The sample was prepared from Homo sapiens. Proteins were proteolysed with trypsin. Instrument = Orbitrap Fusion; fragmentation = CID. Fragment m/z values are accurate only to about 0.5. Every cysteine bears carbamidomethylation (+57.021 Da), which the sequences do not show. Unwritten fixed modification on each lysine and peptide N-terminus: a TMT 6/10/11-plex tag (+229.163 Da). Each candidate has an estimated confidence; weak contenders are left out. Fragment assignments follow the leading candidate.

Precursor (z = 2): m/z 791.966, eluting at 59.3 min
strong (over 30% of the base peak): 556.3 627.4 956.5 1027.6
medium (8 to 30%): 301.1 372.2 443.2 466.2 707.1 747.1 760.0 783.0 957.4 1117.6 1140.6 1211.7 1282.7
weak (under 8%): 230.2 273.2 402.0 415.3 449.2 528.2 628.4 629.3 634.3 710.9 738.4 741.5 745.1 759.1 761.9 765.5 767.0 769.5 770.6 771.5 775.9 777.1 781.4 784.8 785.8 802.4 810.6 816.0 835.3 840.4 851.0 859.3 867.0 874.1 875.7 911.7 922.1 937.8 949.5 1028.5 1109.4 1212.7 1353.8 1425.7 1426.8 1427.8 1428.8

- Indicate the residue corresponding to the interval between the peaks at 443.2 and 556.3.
  Observed difference: 113.1. Matching residue: leucine or isoleucine (L/I). Residue mass: 113.1.

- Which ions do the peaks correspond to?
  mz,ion
956.5,y10
627.4,b5
556.3,b4
1027.6,y11
443.2,b3
1140.6,y12
1282.7,y14
957.4,y10 M+1
1117.6,b11
783.0,precursor-H2O++
1211.7,y13
372.2,b2
466.2,y4
301.1,b1
634.3,y6
949.5,b9
781.4,b7
628.4,b5 M+1
449.2,y4-NH3
1212.7,y13 M+1
528.2,a4
273.2,a1
415.3,a3
802.4,y8

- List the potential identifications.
  * AAALAPGPAPAPPPR, probability 99%

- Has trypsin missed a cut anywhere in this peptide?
  It has none.

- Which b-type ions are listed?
  b1, b2, b3, b4, b5, b7, b9 and b11.